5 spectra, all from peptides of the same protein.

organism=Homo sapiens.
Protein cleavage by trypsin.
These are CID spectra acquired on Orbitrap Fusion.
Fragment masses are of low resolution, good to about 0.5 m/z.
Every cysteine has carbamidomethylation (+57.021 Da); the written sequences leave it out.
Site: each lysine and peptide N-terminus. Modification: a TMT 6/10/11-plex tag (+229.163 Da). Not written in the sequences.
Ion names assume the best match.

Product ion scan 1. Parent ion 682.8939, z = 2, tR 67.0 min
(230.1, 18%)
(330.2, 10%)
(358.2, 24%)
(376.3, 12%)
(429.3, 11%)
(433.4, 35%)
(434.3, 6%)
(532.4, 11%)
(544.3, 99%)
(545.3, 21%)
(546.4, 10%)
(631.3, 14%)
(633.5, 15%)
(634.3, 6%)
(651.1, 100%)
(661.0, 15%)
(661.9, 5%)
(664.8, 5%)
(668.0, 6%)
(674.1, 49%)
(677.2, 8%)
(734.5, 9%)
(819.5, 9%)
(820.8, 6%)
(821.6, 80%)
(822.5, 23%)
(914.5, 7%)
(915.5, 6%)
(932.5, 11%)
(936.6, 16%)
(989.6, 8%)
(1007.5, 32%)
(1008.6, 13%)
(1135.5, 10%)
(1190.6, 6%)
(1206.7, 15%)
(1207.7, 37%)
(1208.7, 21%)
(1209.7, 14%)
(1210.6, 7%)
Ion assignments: y1 376.3 | y2 433.4 | y3 546.4 | y4 633.5 | y5 734.5 | y6 821.6 | y7 936.6 | y8 1007.5 | b1 358.2 | b2 429.3 | b3 544.3 | b4 631.3 | b6 819.5 | b7 932.5 | b7-H2O 914.5 | a1 330.2 | precursor-H2O++ 674.1 | y2 13C 434.3 | b3 13C 545.3 | y6 13C 822.5 | y8 13C 1008.6
Sequence: QADSTSIGK
How sure: 99%

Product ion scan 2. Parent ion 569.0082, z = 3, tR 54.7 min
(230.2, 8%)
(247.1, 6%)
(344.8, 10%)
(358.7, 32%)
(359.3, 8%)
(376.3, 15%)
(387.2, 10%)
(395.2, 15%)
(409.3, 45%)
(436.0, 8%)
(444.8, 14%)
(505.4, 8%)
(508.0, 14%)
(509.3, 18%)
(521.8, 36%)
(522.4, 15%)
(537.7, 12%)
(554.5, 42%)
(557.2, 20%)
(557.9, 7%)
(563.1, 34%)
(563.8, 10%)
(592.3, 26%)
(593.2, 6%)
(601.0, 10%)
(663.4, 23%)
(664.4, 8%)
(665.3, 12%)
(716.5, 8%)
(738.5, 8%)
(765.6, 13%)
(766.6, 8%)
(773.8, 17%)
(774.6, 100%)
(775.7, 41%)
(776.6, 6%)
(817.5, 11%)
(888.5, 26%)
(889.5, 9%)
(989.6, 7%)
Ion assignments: y1 376.3 | y2 505.4 | y3 592.3 | y4 663.4 | y6 888.5 | y6++ 444.8 | y7 989.6 | b2 716.5 | b2++ 358.7 | b3 817.5 | b3++ 409.3 | b5++ 521.8 | b6++ 557.2 | b7++ 601.0 | b8++ 665.3 | y6-H2O++ 436.0 | precursor-H2O+++ 563.1 | y3 13C 593.2 | y4 13C 664.4 | y6 13C 889.5
Sequence: KETPQASEK
How sure: 99%

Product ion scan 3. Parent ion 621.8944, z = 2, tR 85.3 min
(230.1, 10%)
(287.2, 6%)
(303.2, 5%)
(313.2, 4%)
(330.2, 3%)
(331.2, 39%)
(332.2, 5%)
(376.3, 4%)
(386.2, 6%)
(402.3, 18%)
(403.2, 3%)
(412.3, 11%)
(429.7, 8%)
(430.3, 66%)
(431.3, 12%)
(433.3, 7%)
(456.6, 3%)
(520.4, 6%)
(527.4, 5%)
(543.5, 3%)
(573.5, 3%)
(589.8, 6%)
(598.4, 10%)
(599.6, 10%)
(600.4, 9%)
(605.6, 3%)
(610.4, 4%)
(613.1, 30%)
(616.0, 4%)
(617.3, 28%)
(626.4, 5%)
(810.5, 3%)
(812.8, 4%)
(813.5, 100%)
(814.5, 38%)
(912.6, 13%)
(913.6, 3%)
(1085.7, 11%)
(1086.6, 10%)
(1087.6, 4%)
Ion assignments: y1 376.3 | y2 433.3 | y3 520.4 | y4 617.3 | y6 813.5 | y7 912.6 | b1 331.2 | b2 430.3 | b3 527.4 | b4 626.4 | b6 810.5 | b2-H2O 412.3 | a1 303.2 | a2 402.3 | a4 598.4 | precursor-H2O++ 613.1 | b2 13C 431.3 | y6 13C 814.5 | y7 13C 913.6
Sequence: TVPVPSGK
How sure: 99%

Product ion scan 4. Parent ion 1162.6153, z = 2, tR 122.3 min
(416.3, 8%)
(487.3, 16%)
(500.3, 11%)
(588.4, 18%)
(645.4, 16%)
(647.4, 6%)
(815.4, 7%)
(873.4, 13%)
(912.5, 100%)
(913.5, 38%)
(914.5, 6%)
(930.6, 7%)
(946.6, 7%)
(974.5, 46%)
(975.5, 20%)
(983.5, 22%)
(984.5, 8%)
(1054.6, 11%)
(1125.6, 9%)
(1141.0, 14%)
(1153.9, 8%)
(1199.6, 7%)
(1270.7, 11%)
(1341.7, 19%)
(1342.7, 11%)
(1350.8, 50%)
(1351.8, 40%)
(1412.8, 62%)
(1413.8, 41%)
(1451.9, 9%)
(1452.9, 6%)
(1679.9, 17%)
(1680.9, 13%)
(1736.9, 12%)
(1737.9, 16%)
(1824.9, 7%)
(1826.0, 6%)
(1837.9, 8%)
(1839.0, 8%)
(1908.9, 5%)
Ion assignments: y4 500.3 | y5 647.4 | y7 815.4 | y8 912.5 | y9 983.5 | y10 1054.6 | y11 1125.6 | y13 1350.8 | y14 1451.9 | y16 1679.9 | y17 1736.9 | y18 1837.9 | y19 1908.9 | b2 416.3 | b3 487.3 | b4 588.4 | b5 645.4 | b7 873.4 | b8 974.5 | b10 1199.6 | b11 1270.7 | b12 1341.7 | b13 1412.8 | b17 1824.9 | a8 946.6 | precursor-H2O++ 1153.9 | y8 13C 913.5 | b8 13C 975.5 | y9 13C 984.5 | b12 13C 1342.7 | y13 13C 1351.8 | b13 13C 1413.8 | y14 13C 1452.9 | y16 13C 1680.9 | y17 13C 1737.9 | b17 13C 1826.0 | y18 13C 1839.0
Sequence: SVATGPMTPQAAAPPAFPEVR
How sure: 99%

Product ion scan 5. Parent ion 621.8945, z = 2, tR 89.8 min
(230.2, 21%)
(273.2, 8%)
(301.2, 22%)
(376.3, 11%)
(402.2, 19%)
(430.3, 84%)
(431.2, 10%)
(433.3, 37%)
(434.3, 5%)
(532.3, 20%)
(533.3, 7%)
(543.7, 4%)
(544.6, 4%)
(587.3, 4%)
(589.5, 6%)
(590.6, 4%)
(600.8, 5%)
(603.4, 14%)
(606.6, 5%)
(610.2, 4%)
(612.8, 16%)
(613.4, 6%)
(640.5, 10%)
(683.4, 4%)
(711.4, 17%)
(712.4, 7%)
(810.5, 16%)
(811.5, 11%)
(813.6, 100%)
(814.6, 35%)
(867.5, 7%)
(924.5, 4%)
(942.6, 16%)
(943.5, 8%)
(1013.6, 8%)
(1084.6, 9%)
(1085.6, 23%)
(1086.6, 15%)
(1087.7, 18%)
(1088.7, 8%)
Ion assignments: y1 376.3 | y2 433.3 | y3 532.3 | y4 603.4 | y6 813.6 | y7 942.6 | b1 301.2 | b2 430.3 | b4 640.5 | b5 711.4 | b6 810.5 | b7 867.5 | y7-H2O 924.5 | a1 273.2 | a2 402.2 | a5 683.4 | precursor-H2O++ 612.8 | b2 13C 431.2 | y2 13C 434.3 | y3 13C 533.3 | b5 13C 712.4 | b6 13C 811.5 | y6 13C 814.6 | y7 13C 943.5
Sequence: AEPLAVGK
How sure: 99%

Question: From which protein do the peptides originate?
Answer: G protein-regulated inducer of neurite outgrowth 1 (GPRIN1, Q7Z2K8).

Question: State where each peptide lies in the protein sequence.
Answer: QADSTSIGK (160-168), AEPLAVGK (543-550), TVPVPSGK (582-589), KETPQASEK (661-669), SVATGPMTPQAAAPPAFPEVR (870-890).

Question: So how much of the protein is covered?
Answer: Of the 1008 residues in the protein, the peptides cover 55, or 5%.